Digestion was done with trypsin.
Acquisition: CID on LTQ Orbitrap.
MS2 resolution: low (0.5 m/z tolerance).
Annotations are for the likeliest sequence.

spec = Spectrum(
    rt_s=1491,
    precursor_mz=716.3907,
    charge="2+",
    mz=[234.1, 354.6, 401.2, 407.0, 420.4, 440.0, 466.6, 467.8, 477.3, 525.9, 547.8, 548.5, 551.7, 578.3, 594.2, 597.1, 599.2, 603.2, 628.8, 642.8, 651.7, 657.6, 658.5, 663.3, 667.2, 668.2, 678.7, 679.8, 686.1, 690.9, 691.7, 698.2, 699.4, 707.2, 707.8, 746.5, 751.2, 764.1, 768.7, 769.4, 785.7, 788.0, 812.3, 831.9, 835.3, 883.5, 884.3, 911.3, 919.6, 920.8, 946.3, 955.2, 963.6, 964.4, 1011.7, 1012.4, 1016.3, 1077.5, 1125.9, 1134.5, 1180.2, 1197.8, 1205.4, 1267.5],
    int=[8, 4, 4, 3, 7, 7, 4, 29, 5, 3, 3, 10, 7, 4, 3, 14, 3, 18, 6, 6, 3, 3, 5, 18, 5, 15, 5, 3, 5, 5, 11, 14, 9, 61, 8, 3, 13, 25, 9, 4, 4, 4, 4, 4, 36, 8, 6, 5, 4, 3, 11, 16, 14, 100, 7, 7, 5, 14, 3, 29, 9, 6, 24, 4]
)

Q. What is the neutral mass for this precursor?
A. First m/z − 1.00728, then × 2: 1430.767 Da.

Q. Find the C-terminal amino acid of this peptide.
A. K = lysine.

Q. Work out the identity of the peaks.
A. 234.1 = y2; 477.3 = y5; 548.5 = y6; 597.1 = b6; 603.2 = y13^2+; 663.3 = y7; 668.2 = b7; 707.2 = prec-H2O^2+; 751.2 = b8-H2O; 764.1 = y8; 769.4 = b8; 835.3 = y9; 946.3 = y10-H2O; 955.2 = b10; 964.4 = y10; 1012.4 = b11; 1077.5 = y11; 1134.5 = y12; 1205.4 = y13; 1267.5 = b14-H2O

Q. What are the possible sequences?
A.
  ILAGIEATDAGSVSK (confident)